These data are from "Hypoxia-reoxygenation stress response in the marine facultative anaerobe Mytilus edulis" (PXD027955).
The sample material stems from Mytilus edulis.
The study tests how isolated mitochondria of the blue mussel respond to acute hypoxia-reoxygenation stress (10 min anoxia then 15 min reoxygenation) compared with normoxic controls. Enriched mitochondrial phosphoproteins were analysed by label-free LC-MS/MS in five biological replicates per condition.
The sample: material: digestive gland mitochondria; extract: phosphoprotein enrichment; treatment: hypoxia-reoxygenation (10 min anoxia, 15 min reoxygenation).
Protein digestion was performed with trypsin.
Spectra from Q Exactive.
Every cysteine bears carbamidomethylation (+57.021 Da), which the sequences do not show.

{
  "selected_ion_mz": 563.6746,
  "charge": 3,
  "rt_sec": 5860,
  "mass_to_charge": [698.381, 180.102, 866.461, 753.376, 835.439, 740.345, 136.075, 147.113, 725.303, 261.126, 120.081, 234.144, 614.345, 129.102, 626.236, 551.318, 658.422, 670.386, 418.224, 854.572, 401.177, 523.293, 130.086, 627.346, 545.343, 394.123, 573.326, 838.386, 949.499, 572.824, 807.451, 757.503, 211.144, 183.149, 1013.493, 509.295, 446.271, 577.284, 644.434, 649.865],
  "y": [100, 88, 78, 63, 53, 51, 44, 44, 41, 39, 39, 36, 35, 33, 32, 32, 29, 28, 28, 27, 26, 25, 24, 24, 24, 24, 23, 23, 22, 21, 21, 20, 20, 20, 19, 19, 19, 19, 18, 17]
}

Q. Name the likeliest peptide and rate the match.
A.
1) REDLLAHPLVTALLK: 0.99

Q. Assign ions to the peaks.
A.
y1-H2O+: 129.102
y1-NH3+: 130.086
y1+: 147.113
b3+: 401.177
b7++: 418.224
b9++: 523.293
b10++: 572.824
b10++ isotope: 573.326
b11-H2O++: 614.345
b5+: 627.346
y6+: 644.434
b12-H2O++: 649.865
a6+: 670.386
b6+: 698.381
a7+: 807.451
b7+: 835.439
y8+: 854.572
Further peaks fit a co-eluting peptide: DNGMHAVIIYDDLSK [z=3] - y2+ 234.144, y5+ 577.284, b6+ 626.236, b7+ 725.303, y6+ 740.345, b8+ 838.386